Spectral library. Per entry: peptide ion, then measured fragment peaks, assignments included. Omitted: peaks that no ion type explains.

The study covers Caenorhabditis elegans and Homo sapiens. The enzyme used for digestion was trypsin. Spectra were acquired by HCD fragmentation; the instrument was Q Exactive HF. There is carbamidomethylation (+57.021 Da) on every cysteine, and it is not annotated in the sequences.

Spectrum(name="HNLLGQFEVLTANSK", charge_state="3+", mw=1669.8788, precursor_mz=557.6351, mass=[120.081, 129.102, 130.086, 147.113, 171.113, 173.092, 185.165, 186.088, 187.145, 197.128, 200.139, 201.124, 213.160, 215.139, 216.135, 228.135, 229.119, 234.145, 249.122, 252.109, 277.118, 287.135, 330.177, 331.161, 347.182, 348.189, 365.193, 402.199, 419.225, 450.280, 478.278, 520.273, 535.303, 615.350, 633.358, 646.330, 653.348, 663.359, 732.427, 793.399, 810.426, 861.475, 939.466], int=[100, 19, 13, 22, 3, 4, 10, 10, 5, 13, 3, 10, 5, 7, 8, 4, 3, 34, 6, 25, 17, 4, 4, 9, 12, 21, 24, 3, 21, 4, 26, 36, 12, 6, 31, 4, 11, 39, 18, 4, 13, 6, 13], ann=["imm. F", "y1-H2O", "y1-NH3", "y1", "LG internal", "TA internal", "VL-CO internal", "GQ internal", "LT-CO internal", "LT-H2O internal", "NL-CO internal", "EV-CO internal", "VL internal", "LT internal", "y2-H2O", "NL internal", "EV internal", "y2", "FE-CO internal", "b2", "FE internal", "TAN internal", "y3-H2O", "y3-NH3", "b3-H2O", "y3", "b3", "y4-NH3", "y4", "a4", "b4", "y5", "b5", "y6-H2O", "y6", "b6-NH3", "b12-H2O^2", "b6", "y7", "b7-NH3", "b7", "y8", "b8"])
Confidence in the match: 99%

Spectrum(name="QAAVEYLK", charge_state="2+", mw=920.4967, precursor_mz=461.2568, mass=[72.082, 84.045, 84.081, 86.097, 101.072, 102.056, 115.087, 129.103, 130.087, 136.076, 143.082, 143.118, 147.113, 171.113, 172.108, 182.093, 183.077, 201.123, 229.117, 253.129, 254.115, 260.197, 265.119, 293.114, 300.156, 352.198, 392.183, 423.262, 452.250, 481.241, 534.290, 552.304, 644.302, 651.375, 722.408], int=[69, 18, 33, 100, 16, 15, 9, 54, 39, 44, 5, 25, 74, 15, 12, 11, 12, 12, 10, 7, 6, 25, 6, 8, 9, 9, 6, 17, 20, 25, 11, 25, 19, 12, 10], ann=["imm. V", "imm. E-H2O", "imm. K-NH3", "imm. L/I", "a1", "imm. E", "AA-CO internal", "y1-H2O", "y1-NH3", "imm. Y", "AA internal", "AV-CO internal", "y1", "AV internal", "a2", "b2-H2O", "b2-NH3", "VE-CO internal", "VE internal", "b3-H2O", "b3-NH3", "y2", "EY-CO internal", "EY internal", "AVE internal", "b4-H2O", "VEY internal", "y3", "parent-H2O^2", "b5-H2O", "y4-H2O", "y4", "b6-H2O", "y5", "y6"])
Confidence in the match: 99%